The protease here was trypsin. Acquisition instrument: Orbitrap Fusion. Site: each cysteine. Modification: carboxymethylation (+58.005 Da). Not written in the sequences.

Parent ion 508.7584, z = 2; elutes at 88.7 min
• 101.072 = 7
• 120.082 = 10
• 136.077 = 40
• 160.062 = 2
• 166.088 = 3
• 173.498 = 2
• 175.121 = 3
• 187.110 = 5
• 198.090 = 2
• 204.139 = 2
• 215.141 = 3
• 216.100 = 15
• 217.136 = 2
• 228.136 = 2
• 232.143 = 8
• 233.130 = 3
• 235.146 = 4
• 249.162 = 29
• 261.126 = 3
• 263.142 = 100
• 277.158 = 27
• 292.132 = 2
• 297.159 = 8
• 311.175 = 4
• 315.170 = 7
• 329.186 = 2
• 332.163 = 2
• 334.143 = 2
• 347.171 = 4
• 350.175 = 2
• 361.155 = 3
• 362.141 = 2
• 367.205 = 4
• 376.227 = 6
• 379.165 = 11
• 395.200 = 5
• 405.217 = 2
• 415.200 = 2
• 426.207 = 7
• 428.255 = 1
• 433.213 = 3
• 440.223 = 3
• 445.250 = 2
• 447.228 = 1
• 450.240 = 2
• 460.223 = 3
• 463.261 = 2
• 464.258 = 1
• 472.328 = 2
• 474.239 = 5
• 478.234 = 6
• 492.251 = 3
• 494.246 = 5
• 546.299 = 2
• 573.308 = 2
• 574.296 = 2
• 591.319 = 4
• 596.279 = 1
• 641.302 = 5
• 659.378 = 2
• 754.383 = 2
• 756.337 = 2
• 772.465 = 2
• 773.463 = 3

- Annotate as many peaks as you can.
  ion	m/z
y1 +F	166.088
y2 +P	263.142
y3 +Y	426.207
y5 +SQ	641.302
b2 +IY	277.158
b3 +V	376.227
b4 +S	463.261
b5 +Q	591.319
b6 +Y	754.383
b4-H2O	445.250
b5-H2O	573.308
b5-NH3	574.296
a2	249.162
internal VS	187.110
internal SQ-H2O	198.090
internal SQ	216.100
internal YP-CO	233.130
internal YP	261.126
internal QY	292.132
internal VSQ-H2O	297.159
internal VSQ	315.170
internal YVS-H2O	332.163
internal YVS	350.175
internal SQY-H2O	361.155
internal SQY	379.165
internal YVSQ	478.234
imm(Q)	101.072
imm(F)	120.082
imm(Y)	136.077

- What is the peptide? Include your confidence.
  IYVSQYPF
Estimated confidence: 99%

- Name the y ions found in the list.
  y1, y2, y3 and y5.

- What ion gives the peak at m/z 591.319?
  The ion at m/z 591.319 is b5, corresponding to the first 5 residues (IYVSQ), charge 1+.